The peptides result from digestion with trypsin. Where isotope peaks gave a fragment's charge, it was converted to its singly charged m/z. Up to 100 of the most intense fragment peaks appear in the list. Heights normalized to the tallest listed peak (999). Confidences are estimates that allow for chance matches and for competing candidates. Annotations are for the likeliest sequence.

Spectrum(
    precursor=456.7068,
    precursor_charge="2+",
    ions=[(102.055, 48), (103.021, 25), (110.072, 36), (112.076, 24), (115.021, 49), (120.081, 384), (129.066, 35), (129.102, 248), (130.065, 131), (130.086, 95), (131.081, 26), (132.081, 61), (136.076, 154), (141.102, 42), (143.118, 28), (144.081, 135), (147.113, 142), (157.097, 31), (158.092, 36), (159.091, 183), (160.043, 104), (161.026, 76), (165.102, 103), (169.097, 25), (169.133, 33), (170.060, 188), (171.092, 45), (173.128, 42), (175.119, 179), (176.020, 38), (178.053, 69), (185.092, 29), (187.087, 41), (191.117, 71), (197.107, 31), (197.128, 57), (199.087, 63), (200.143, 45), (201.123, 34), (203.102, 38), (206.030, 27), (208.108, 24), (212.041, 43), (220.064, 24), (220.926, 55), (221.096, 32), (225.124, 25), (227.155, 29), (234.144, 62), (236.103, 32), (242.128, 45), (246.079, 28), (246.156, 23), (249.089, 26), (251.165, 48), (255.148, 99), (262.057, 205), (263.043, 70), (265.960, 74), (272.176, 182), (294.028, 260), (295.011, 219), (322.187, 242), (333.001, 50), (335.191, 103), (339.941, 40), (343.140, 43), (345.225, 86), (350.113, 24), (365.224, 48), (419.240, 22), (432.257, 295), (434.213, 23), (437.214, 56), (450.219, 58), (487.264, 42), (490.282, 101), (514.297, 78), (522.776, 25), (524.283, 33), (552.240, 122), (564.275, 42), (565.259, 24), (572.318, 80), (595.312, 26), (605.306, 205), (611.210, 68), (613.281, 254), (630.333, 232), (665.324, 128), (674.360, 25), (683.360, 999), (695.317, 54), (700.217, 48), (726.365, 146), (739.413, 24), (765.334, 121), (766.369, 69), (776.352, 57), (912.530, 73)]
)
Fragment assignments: 120.081 is imm. F, 158.092 is y1-NH3, 175.119 is y1, 419.240 is y3, 490.282 is y4, 605.306 is y5, 765.334 is y6
Likeliest peptide: FC[Carbamidomethyl]DAMIR
Match confidence: fairly confident, 90%
Elemental formula: C38H61N11O11S2; Mass error: -0.3 ppm; Bond coverage: 5 of 6; Stretches of unproven order: M5-I6